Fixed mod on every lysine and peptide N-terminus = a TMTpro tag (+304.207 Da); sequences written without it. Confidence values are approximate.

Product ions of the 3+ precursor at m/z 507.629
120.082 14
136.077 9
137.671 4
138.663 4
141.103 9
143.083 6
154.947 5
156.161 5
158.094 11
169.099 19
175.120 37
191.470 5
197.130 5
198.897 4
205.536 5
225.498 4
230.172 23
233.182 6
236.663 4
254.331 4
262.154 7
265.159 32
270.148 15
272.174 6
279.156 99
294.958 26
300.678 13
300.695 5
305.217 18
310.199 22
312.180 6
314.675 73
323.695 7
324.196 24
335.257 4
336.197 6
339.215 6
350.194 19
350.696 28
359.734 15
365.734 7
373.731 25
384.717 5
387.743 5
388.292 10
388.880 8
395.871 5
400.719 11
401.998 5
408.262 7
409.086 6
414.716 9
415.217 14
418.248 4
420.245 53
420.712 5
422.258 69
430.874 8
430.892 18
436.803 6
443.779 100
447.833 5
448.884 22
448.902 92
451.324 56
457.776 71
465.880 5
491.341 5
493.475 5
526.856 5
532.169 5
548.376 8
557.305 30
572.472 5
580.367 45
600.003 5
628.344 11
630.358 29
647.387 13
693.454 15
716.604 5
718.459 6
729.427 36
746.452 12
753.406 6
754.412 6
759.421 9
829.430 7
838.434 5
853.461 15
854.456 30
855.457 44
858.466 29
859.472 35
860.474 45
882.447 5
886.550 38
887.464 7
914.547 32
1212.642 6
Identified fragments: {"y1 +K": 451.324, "y2 +E": 580.367, "y3 +I": 693.454, "b1 +D": 420.245, "b2 +H": 557.305, "b2(2+)": 279.156, "b3 +A": 628.344, "b3(2+)": 314.675, "b4(2+) +A": 350.194, "b5(2+) +E": 414.716, "b2-H2O(2+)": 270.148, "cleaved tag": 305.217}
Peptide candidates:
1) DHAAEIEK - firm
Modifications: only the fixed ones
Calculated mass: 1519.8492 Da
Explained intensity: 25%
Bond coverage: 7 of 7
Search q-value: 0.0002
Protein match: Nesprin-1 (Syne1, Q6ZWR6)
Position in protein: 1806-1813
Organism: Mus musculus
Observed mass: 1519.865 Da
Stretches of unproven order: none

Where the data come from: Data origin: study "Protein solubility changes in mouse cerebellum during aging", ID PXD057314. Organism of origin: Mus musculus. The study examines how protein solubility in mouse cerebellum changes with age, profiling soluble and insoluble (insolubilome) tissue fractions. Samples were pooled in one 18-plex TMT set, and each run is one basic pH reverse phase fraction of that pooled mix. Sample details: run type: fraction series; material: cerebellum; fraction: 42. Protease used: trypsin. How were the spectra acquired? On Orbitrap Exploris 480, using HCD.